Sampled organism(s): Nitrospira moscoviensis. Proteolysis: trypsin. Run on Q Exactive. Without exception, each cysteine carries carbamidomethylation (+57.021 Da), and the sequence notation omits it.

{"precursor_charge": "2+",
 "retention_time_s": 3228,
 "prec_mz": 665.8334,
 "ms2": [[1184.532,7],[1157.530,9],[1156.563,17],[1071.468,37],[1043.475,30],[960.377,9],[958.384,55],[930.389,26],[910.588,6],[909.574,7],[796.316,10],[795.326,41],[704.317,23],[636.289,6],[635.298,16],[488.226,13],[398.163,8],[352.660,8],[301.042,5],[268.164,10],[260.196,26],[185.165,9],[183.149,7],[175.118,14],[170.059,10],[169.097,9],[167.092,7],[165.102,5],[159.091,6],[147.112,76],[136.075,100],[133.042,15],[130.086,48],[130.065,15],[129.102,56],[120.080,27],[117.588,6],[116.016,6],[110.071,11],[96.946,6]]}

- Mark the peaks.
    147.112 y1+
  260.196 y2+
  488.226 b4+
  635.298 b5+
  795.326 b6+
  398.163 b6++
  958.384 b7+
  1071.468 b8+
  129.102 y1-H2O+
  130.086 y1-NH3+
  1157.530 y9-NH3+
  930.389 a7+
  1043.475 a8+
  120.080 Imm-F
  133.042 Imm-C(cam)
  136.075 Imm-Y

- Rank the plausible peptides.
  RMAEFCYLIK
Conf.: 99%

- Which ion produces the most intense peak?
  The signal at m/z 136.075 is annotated Imm-Y: the immonium ion of tyrosine.

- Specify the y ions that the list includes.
  y1 and y2.